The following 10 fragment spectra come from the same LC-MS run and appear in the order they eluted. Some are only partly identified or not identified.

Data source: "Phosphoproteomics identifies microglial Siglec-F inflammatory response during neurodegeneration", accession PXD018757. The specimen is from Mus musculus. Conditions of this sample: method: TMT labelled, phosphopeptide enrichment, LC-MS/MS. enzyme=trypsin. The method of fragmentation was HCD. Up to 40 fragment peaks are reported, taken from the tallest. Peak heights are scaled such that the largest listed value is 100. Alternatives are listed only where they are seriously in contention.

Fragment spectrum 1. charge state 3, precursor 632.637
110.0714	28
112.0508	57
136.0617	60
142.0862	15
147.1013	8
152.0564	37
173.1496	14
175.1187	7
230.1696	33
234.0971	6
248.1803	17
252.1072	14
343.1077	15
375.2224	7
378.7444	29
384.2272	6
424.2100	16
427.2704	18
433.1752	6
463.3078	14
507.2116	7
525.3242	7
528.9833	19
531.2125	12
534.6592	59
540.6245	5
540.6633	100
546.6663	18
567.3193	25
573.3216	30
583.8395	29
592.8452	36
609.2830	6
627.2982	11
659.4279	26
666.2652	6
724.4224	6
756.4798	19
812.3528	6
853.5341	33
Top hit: (+229.16)-S(+79.97)RS(+79.97)RS(+79.97)PPPVSK(+229.16)
Probability correct: 35%
Close rivals: none
Assignments: [(230.1696, "cleaved tag"), (378.7444, "y5++"), (427.2704, "y6++"), (463.3078, "y2"), (659.4279, "y4"), (756.4798, "y5"), (853.5341, "y6")]

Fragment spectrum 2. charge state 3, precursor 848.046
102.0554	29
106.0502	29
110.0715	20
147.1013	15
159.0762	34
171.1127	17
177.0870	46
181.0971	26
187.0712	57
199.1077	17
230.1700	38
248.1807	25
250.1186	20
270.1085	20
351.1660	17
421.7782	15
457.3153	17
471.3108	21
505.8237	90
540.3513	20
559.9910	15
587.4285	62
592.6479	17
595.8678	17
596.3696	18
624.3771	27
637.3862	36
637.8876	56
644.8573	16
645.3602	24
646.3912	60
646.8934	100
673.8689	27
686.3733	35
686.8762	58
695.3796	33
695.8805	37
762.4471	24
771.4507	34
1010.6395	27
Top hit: (+229.16)-K(+229.16)PASVS(+79.97)PT(+79.97)TPTS(+79.97)PTEGEAS
Probability correct: 35%
Close rivals: (+229.16)-K(+229.16)PASVS(+79.97)PTT(+79.97)PTS(+79.97)PTEGEAS [25%]; (+229.16)-K(+229.16)PASVS(+79.97)PT(+79.97)TPTSPT(+79.97)EGEAS [10%]; (+229.16)-K(+229.16)PASVS(+79.97)PTT(+79.97)PTSPT(+79.97)EGEAS [5%]
Assignments (best match): [(102.0554, "imm. E"), (106.0502, "y1"), (159.0762, "y2-H2O"), (177.0870, "y2"), (230.1700, "cleaved tag"), (421.7782, "b4++"), (471.3108, "b5++"), (505.8237, "b6-H3PO4++"), (587.4285, "b1"), (644.8573, "b8-H3PO4++"), (645.3602, "b8-H3PO4++ iso1"), (695.3796, "b9-H3PO4++"), (695.8805, "b9-H3PO4++ iso1"), (1010.6395, "b6-H3PO4")]

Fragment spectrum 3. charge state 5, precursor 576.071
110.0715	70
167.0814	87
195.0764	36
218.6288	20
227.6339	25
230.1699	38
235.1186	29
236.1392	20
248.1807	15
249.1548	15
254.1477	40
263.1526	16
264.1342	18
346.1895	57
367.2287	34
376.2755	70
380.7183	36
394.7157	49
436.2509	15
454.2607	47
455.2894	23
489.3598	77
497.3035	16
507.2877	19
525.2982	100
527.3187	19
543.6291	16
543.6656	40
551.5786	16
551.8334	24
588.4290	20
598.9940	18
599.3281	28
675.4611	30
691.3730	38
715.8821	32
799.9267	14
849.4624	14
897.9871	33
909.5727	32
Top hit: (+229.16)-HSAPS(+79.97)PPVS(+79.97)VGS(+79.97)EEHPHSVLK(+229.16)
Probability correct: 98%
Close rivals: none
Assignments: [(110.0715, "imm. H"), (218.6288, "b2-H2O++"), (227.6339, "b2++"), (230.1699, "cleaved tag"), (235.1186, "int(HP)"), (254.1477, "b3-H2O++"), (263.1526, "b3++"), (346.1895, "b5-H3PO4++"), (367.2287, "b1"), (376.2755, "y1"), (394.7157, "b6-H3PO4++"), (436.2509, "b2-H2O"), (454.2607, "b2"), (455.2894, "y6++"), (489.3598, "y2"), (497.3035, "a3"), (507.2877, "b3-H2O"), (525.2982, "b3"), (588.4290, "y3"), (675.4611, "y4"), (691.3730, "b5-H3PO4"), (715.8821, "y11-H3PO4++"), (909.5727, "y6")]

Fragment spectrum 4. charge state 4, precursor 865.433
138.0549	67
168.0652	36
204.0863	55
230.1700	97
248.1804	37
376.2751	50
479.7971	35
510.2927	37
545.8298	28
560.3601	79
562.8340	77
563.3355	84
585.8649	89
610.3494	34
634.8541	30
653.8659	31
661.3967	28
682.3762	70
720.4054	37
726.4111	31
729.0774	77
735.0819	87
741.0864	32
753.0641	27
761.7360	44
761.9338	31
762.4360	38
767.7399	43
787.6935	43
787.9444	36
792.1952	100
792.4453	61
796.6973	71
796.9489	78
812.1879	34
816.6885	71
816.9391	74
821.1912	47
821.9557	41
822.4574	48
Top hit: (+229.16)-DK(+229.16)TESVTSGPLS(+79.97)PEGS(+79.97)PSK(+229.16)S(+79.97)PSK(+229.16)
Probability correct: 80%
Close rivals: (+229.16)-DK(+229.16)TESVTSGPLS(+79.97)PEGS(+79.97)PS(+79.97)K(+229.16)SPSK(+229.16) [10%]
Assignments (best match): [(230.1700, "cleaved tag"), (376.2751, "y1"), (510.2927, "b5++"), (560.3601, "y3"), (585.8649, "y7-H3PO4++"), (610.3494, "b7++"), (634.8541, "y7++"), (653.8659, "b8++"), (682.3762, "b9++"), (821.9557, "b12-H3PO4++"), (822.4574, "b12-H3PO4++ iso1")]

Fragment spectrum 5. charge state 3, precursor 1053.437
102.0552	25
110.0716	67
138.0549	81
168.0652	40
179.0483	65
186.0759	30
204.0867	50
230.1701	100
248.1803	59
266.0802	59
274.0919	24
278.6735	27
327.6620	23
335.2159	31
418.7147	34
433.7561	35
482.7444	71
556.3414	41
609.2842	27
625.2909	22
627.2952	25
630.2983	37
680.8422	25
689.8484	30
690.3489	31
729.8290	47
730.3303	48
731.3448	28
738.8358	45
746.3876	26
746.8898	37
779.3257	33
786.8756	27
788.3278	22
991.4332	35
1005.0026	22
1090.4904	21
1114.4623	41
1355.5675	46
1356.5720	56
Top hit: (+229.16)-S(+79.97)RTLS(+79.97)QSSES(+79.97)GTLPSGPPGHTMEVSC(+57.02)
Probability correct: 15%
Close rivals: (+229.16)-S(+79.97)RTLS(+79.97)QSS(+79.97)ESGTLPSGPPGHTMEVSC(+57.02) [15%]; (+229.16)-SRT(+79.97)LS(+79.97)QSSES(+79.97)GTLPSGPPGHTMEVSC(+57.02) [10%]; (+229.16)-SRT(+79.97)LS(+79.97)QSS(+79.97)ESGTLPSGPPGHTMEVSC(+57.02) [10%]
Assignments (best match): [(102.0552, "imm. E"), (110.0716, "imm. H"), (179.0483, "y1"), (230.1701, "cleaved tag"), (266.0802, "y2"), (278.6735, "b3-H3PO4++"), (327.6620, "b3++"), (335.2159, "b4-H3PO4++"), (418.7147, "b5-H3PO4++"), (482.7444, "b6-H3PO4++"), (556.3414, "b3-H3PO4"), (1114.4623, "y10"), (1355.5675, "y13"), (1356.5720, "y13 iso1")]

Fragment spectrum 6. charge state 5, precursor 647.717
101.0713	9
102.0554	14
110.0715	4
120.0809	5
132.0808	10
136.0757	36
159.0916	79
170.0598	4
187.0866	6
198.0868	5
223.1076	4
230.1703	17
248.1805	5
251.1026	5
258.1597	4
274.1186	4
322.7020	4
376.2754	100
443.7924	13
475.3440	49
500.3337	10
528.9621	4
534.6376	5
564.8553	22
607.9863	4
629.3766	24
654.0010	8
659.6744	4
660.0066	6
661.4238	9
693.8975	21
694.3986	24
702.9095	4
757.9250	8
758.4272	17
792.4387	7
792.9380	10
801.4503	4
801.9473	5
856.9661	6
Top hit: (+229.16)-K(+229.16)VAELEEEQS(+79.97)QGSSSYS(+79.97)DWVK(+229.16) picked at isotope +1
Probability correct: 15%
Close rivals: (+229.16)-K(+229.16)VAELEEEQS(+79.97)QGSS(+79.97)SYSDWVK(+229.16) picked at isotope +1 [10%]; (+229.16)-K(+229.16)VAELEEEQS(+79.97)QGS(+79.97)SSYSDWVK(+229.16) picked at isotope +1 [10%]; (+229.16)-K(+229.16)VAELEEEQS(+79.97)QGSSS(+79.97)YSDWVK(+229.16) picked at isotope +1 [10%]
Assignments (best match): [(101.0713, "imm. Q"), (102.0554, "imm. E"), (136.0757, "imm. Y"), (159.0916, "imm. W"), (223.1076, "int(SY-CO)"), (230.1703, "cleaved tag"), (251.1026, "int(SY)"), (322.7020, "y3-NH3++"), (376.2754, "y1"), (443.7924, "b4++"), (475.3440, "y2"), (500.3337, "b5++"), (564.8553, "b6++"), (629.3766, "b7++"), (661.4238, "y3"), (693.8975, "b8++"), (694.3986, "b8++ iso1"), (757.9250, "b9++"), (758.4272, "b9++ iso1"), (792.4387, "b10-H3PO4++"), (792.9380, "b10-H3PO4++ iso1")]

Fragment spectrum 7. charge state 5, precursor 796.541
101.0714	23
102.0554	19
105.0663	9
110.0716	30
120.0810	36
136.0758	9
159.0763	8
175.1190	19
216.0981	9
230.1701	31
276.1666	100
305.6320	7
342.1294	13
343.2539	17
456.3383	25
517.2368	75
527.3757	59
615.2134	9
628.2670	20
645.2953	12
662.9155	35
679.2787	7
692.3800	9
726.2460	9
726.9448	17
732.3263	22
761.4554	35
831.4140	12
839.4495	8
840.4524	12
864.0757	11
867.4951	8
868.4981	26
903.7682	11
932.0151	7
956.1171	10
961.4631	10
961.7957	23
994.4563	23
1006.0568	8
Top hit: (+229.16)-LLAPEDVK(+229.16)QS(+79.97)PDEFC(+57.02)HS(+79.97)DFEDASQGS(+79.97)DTR
Probability correct: 90%
Close rivals: (+229.16)-LLAPEDVK(+229.16)QS(+79.97)PDEFC(+57.02)HSDFEDAS(+79.97)QGS(+79.97)DTR [5%]
Assignments (best match): [(101.0714, "imm. Q"), (102.0554, "imm. E"), (110.0716, "imm. H"), (120.0810, "imm. F"), (159.0763, "int(AS)"), (175.1190, "y1"), (216.0981, "int(SQ)"), (230.1701, "cleaved tag"), (276.1666, "y2"), (342.1294, "int(PED)"), (343.2539, "b1"), (456.3383, "b2"), (517.2368, "y5-H3PO4"), (527.3757, "b3"), (615.2134, "y5"), (645.2953, "y6-H3PO4"), (662.9155, "b8++"), (726.2460, "y6-NH3"), (726.9448, "b9++"), (732.3263, "y7-H3PO4"), (761.4554, "b10-H3PO4++"), (867.4951, "b12-H3PO4++"), (868.4981, "b6"), (932.0151, "b13-H3PO4++")]

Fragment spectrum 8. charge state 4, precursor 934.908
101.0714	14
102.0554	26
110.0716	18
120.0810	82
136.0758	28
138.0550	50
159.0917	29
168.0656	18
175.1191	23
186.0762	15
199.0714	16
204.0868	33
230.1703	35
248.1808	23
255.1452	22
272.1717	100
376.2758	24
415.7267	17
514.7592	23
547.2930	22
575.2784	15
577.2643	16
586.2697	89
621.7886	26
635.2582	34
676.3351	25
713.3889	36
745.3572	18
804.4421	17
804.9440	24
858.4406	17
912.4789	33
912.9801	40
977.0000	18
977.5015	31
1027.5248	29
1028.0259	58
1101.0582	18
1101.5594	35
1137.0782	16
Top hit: (+229.16)-STEES(+79.97)LS(+79.97)EDAFTESELS(+79.97)PIREELLSSEPR
Probability correct: 85%
Close rivals: none
Assignments: [(102.0554, "imm. E"), (120.0810, "imm. F"), (175.1191, "y1"), (230.1703, "cleaved tag"), (255.1452, "y2-NH3"), (272.1717, "y2"), (547.2930, "b3"), (575.2784, "y5"), (676.3351, "b4"), (713.3889, "y12++"), (745.3572, "b5-H3PO4"), (804.4421, "y14-H3PO4++"), (804.9440, "y14-H3PO4++ iso1"), (858.4406, "b6-H3PO4"), (912.4789, "y8-H2O"), (977.0000, "y17-H3PO4++"), (977.5015, "y17-H3PO4++ iso1"), (1027.5248, "y18-H3PO4++"), (1028.0259, "y18-H3PO4++ iso1"), (1101.0582, "y19-H3PO4++"), (1101.5594, "y19-H3PO4++ iso1")]

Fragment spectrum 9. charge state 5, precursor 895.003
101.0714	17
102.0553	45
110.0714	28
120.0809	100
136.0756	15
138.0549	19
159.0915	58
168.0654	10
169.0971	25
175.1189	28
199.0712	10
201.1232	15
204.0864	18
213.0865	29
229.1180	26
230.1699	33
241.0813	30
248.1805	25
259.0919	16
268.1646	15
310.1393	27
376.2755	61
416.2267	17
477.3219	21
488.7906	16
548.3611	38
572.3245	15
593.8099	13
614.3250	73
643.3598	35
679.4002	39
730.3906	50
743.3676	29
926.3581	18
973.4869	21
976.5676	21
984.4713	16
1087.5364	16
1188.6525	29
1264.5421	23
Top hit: (+229.16)-DVAGASWGNVS(+79.97)GEEEEEEDGPAVLVEQLTDSAM(+15.99)EPTGPSR picked at isotope +1
Probability correct: 65%
Close rivals: (+229.16)-DVAGASWGNVSGEEEEEEDGPAVLVEQLTDS(+79.97)AM(+15.99)EPTGPSR picked at isotope +1 [15%]; (+229.16)-DVAGASWGNVSGEEEEEEDGPAVLVEQLT(+79.97)DSAM(+15.99)EPTGPSR picked at isotope +1 [5%]
Assignments (best match): [(101.0714, "imm. Q"), (102.0553, "imm. E"), (159.0915, "imm. W"), (175.1189, "y1"), (230.1699, "cleaved tag"), (268.1646, "int(PAV)"), (416.2267, "y4"), (572.3245, "b4"), (614.3250, "y6"), (643.3598, "b5"), (730.3906, "b6"), (743.3676, "y7"), (973.4869, "b8"), (984.4713, "y10-CH4SO"), (1087.5364, "b9"), (1264.5421, "y12")]

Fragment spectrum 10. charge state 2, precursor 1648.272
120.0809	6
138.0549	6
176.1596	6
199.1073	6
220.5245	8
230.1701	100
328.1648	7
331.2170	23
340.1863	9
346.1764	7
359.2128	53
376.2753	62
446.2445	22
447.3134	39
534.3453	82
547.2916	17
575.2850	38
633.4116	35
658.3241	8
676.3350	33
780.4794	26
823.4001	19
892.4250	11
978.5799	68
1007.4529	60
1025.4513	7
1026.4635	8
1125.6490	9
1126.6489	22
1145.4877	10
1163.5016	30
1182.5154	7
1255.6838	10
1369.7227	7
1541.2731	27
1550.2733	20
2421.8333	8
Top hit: (+229.16)-ESETFSDS(+79.97)S(+79.97)PIEIIDEFPTFVSAK(+229.16) picked at isotope +2
Probability correct: 75%
Close rivals: (+229.16)-ESETFS(+79.97)DSS(+79.97)PIEIIDEFPTFVSAK(+229.16) picked at isotope +2 [15%]; (+229.16)-ESETFS(+79.97)DS(+79.97)SPIEIIDEFPTFVSAK(+229.16) picked at isotope +2 [5%]
Assignments (best match): [(120.0809, "imm. F"), (199.1073, "int(PT)"), (230.1701, "cleaved tag"), (328.1648, "int(FPT-H2O)"), (331.2170, "a1"), (340.1863, "int(PIE)"), (346.1764, "int(FPT)"), (359.2128, "b1"), (376.2753, "y1"), (446.2445, "b2"), (447.3134, "y2"), (534.3453, "y3"), (547.2916, "a3"), (575.2850, "b3"), (633.4116, "y4"), (658.3241, "b4-H2O"), (676.3350, "b4"), (780.4794, "y5"), (823.4001, "b5"), (892.4250, "b6-H2O"), (978.5799, "y7"), (1007.4529, "b7-H2O"), (1025.4513, "b7"), (1026.4635, "b7 iso1"), (1125.6490, "y8"), (1126.6489, "y8 iso1"), (1369.7227, "y10")]